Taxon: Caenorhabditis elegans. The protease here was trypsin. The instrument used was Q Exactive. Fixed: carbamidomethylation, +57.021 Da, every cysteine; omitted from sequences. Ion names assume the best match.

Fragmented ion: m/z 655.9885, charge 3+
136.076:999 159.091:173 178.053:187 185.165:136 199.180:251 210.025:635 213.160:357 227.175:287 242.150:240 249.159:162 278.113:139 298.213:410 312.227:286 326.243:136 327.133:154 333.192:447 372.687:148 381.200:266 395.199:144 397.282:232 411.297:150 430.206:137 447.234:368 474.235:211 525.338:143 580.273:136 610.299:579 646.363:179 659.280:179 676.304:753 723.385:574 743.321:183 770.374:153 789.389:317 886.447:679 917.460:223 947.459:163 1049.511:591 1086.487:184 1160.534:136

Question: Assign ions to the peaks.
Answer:
136.076,Y immonium
159.091,W immonium
242.150,int. LQ
278.113,int. YN
327.133,int. YY
333.192,b3+
395.199,b8++
430.206,y3-NH3+
447.234,y3+
610.299,y4+
659.280,b7-NH3+
676.304,b7+
723.385,y5+
789.389,b8+
886.447,y6+
917.460,b9+
1049.511,y7+
1160.534,y8-NH3+

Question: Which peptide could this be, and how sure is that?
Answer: FGKGDGNLQYYLYNWK, near certain, 99%

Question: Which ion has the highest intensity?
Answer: You are looking at Y immonium at m/z 136.076, which corresponds to the immonium ion of tyrosine.

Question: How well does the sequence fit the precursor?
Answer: Since the calculated m/z is 655.9880, the error works out to +0.8 ppm.